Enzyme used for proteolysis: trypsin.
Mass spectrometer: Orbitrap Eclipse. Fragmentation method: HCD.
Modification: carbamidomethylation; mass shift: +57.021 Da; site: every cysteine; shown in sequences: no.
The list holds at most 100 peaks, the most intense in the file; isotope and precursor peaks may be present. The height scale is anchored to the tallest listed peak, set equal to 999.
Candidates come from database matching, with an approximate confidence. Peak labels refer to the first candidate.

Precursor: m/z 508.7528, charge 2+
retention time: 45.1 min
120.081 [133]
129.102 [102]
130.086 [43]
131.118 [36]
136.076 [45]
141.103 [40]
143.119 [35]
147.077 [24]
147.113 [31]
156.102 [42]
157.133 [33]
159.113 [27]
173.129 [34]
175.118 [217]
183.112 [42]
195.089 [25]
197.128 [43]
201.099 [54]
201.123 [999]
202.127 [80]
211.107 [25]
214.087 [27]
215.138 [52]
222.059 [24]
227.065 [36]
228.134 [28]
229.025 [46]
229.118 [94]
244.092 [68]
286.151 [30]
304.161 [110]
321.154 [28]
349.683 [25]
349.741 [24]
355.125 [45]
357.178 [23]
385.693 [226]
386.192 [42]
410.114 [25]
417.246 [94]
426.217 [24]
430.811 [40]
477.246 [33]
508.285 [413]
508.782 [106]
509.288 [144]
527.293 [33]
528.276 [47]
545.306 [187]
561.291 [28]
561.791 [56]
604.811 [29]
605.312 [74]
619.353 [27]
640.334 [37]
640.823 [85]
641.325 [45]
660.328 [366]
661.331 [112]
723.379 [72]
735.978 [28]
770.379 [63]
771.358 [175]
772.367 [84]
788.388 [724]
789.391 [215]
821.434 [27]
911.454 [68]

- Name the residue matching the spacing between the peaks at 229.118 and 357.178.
  The spacing comes out at 128.060. That corresponds to glutamine (Q), residue mass 128.059.

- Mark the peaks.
  175.118 y1, 304.161 y2, 417.246 y3, 545.306 y4, 660.328 y5, 788.388 y6, 229.118 b2, 357.178 b3, 286.151 y2-H2O, 527.293 y4-H2O, 528.276 y4-NH3, 770.379 y6-H2O, 771.358 y6-NH3, 385.693 y6-H2O(2+), 211.107 b2-H2O, 201.123 a2, 244.092 int(QD), 202.127 a2 isotope, 386.192 y6-H2O(2+) isotope, 661.331 y5 isotope, 772.367 y6-NH3 isotope, 789.391 y6 isotope

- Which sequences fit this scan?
  DIQDQLER (near certain)

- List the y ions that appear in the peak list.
  y1, y2, y3, y4, y5 and y6.

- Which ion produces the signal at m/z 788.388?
  m/z 788.388 corresponds to y6, i.e. the last 6 residues (QDQLER), charge 1+.